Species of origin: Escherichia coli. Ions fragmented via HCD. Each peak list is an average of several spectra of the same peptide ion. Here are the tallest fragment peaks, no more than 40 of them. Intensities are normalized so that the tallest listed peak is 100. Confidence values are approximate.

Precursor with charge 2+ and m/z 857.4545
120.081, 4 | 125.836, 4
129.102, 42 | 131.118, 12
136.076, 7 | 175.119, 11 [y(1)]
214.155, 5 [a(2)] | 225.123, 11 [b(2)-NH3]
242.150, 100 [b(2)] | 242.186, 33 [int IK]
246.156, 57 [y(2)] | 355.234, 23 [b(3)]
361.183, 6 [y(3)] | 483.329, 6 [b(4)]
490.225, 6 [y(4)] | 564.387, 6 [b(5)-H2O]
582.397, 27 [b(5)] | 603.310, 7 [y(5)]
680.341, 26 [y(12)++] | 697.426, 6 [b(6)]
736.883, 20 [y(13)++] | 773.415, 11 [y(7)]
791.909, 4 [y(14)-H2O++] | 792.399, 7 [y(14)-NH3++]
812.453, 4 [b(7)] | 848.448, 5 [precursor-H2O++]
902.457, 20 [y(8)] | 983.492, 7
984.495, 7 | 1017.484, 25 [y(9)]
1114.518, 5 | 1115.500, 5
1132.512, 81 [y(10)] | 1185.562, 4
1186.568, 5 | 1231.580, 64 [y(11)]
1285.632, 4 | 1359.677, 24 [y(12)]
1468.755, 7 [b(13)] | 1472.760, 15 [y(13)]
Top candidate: LQIKVN[Deamidated]DEGIIEDAR [0.99]
Calculated monoisotopic mass: 1712.8945 Da | From protein: Iron-sulfur cluster assembly scaffold protein IscU (iscU, P0ACD4) | Protein positions: 43-57